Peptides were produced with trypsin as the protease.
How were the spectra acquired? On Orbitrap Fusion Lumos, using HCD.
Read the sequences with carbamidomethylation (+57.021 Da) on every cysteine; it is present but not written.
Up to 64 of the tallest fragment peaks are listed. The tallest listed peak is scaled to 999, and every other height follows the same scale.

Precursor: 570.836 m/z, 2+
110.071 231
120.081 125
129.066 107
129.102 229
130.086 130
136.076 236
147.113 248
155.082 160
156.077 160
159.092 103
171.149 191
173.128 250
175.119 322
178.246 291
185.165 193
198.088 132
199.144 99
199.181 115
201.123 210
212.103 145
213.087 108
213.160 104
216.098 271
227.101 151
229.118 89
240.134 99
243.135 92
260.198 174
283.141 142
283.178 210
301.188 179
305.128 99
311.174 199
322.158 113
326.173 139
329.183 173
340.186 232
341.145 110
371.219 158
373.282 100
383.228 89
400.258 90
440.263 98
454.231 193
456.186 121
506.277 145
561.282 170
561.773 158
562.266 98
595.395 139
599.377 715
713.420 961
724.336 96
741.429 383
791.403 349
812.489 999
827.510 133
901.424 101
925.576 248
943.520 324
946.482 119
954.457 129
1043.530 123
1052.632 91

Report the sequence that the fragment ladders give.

Neutral precursor mass: 1139.657 Da, from m/z 570.836 at charge 2+.

y series, read from the C-terminus, beginning at water plus a proton (19.018):
y1 147.113: +128.095 = K
y2 260.198: +113.085 = L/I
y3 373.282: +113.084 = L/I
y5 599.377: +226.095 = a gap (could be E + P, in either order)
y6 713.420: +114.043 = N
y7 812.489: +99.069 = V
y8 925.576: +113.087 = L/I
Between the last y ion and the whole peptide (MH+): 215.09 = a gap (could be N + T, or Q + S, in either order)

Start at 1.007 (a proton) and follow the b series from the N-terminus:
b 129.066: +128.059 = a gap (could be Q, or A + G, in either order)
b 216.098: +87.032 = S
b 329.183: +113.085 = L/I

These singly charged ions give only part of the sequence: [gap 128.059]SLVN[gap 226.095]LLK. Read L as L or I.

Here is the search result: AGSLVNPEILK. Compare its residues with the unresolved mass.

AG weighs 128.059, for the gap of 128.059.
PE weighs 226.095, for the gap of 226.095.
Calculated mass 1139.655 Da; observed 1139.657 Da.

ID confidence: 99%
Labelled peaks:
- b2, 129.066
- y1-H2O, 129.102
- y1-NH3, 130.086
- y1, 147.113
- b3-H2O, 198.088
- b3, 216.098
- y2, 260.198
- a4, 301.188
- b4-H2O, 311.174
- b4, 329.183
- internal PEI, 340.186
- internal NPE, 341.145
- y3, 373.282
- internal NPEI, 454.231
- y5, 599.377
- y6, 713.420
- y7, 812.489
- y8, 925.576